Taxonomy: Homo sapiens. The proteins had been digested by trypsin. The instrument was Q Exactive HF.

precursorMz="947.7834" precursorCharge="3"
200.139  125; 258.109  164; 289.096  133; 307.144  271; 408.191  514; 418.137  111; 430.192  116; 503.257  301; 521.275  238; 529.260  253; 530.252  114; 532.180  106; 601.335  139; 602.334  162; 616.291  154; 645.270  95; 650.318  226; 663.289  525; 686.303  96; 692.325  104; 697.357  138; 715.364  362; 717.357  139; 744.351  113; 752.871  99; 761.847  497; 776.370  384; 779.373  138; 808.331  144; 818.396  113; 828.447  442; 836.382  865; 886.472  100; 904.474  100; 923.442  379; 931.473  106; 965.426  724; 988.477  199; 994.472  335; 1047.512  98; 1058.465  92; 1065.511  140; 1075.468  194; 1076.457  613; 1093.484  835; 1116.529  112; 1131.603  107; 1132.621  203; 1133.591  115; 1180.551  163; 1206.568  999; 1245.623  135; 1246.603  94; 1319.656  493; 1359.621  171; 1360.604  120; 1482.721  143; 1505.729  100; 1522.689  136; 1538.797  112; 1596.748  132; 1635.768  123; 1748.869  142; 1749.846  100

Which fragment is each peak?
307.144 (y2 +C[Carbamidomethyl]K); 408.191 (y3 +T); 521.275 (y4 +I); 650.318 (y5 +E); 836.382 (y7 +GE); 965.426 (y8 +E); 1093.484 (y9 +Q); 1206.568 (y10 +I); 1319.656 (y11 +L); 1482.721 (y12 +Y); 1596.748 (y13 +N); 430.192 (b4); 529.260 (b5 +V); 616.291 (b6 +S); 715.364 (b7 +V); 828.447 (b8 +L); 988.477 (b9 +C[Carbamidomethyl]); 1116.529 (b10 +Q); 1359.621 (b12 +EN); 1522.689 (b13 +Y); 761.847 (b13++); 1635.768 (b14 +L); 818.396 (b14++); 1748.869 (b15 +I); 1075.468 (y9-H2O); 1076.457 (y9-NH3); 697.357 (b7-H2O); 994.472 (b17-H2O++); 258.109 (internal QE); 289.096 (internal C[Carbamidomethyl]Q); 418.137 (internal C[Carbamidomethyl]QE); 532.180 (internal C[Carbamidomethyl]QEN)

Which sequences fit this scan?
DGEKVSVLC[Carbamidomethyl]QENYLIQEGEEITC[Carbamidomethyl]K (very strong)